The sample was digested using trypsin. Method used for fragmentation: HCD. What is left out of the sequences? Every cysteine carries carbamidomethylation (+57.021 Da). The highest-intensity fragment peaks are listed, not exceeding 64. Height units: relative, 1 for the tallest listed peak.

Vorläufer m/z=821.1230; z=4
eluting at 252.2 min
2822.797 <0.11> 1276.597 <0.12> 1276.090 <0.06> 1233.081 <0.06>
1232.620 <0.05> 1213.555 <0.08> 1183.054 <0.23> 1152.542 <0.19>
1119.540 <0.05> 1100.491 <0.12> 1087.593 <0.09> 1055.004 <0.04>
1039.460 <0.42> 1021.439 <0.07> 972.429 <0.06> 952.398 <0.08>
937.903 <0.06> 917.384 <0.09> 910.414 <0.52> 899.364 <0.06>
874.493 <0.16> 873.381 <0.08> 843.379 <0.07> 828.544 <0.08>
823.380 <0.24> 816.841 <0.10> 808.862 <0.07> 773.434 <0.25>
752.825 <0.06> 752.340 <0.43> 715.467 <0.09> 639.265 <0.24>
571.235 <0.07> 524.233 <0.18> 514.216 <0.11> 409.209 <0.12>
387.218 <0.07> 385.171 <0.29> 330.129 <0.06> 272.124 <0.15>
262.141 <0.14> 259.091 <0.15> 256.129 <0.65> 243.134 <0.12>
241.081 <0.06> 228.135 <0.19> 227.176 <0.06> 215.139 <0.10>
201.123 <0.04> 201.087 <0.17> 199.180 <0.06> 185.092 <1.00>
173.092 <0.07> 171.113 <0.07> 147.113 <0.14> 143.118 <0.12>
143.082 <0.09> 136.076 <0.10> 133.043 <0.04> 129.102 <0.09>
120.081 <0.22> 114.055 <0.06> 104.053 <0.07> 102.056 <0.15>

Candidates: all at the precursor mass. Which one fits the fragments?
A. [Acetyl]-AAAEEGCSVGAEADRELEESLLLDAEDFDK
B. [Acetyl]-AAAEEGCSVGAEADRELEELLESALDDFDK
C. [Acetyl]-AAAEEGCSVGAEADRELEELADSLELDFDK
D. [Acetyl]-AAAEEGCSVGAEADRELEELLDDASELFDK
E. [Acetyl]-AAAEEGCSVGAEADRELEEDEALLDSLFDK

B

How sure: 99%
Assignments: Imm-E 102.056, b1 114.055, Imm-F 120.081, y1-18 129.102, Imm-C(cam) 133.043, int AA 143.082, y1 147.113, int AE-28 173.092, b2 185.092, int LL-28 199.180, int AE 201.087, int EL-28 215.139, int LL 227.176, a3 228.135, int EE-18 241.081, int EL 243.134, b3 256.129, int EE 259.091, y2 262.141, int AAE 272.124, int AEE 330.129, b4 385.171, y3 409.209, b5 514.216, y4 524.233, b6 571.235, y5 639.265, y6 752.340, y7 823.380, b9-18 899.364, y8 910.414, y9-18 1021.439, y9 1039.460, y10 1152.542, y21(2+) 1183.054, y23(2+) 1276.090, y23(2+) isotope 1276.597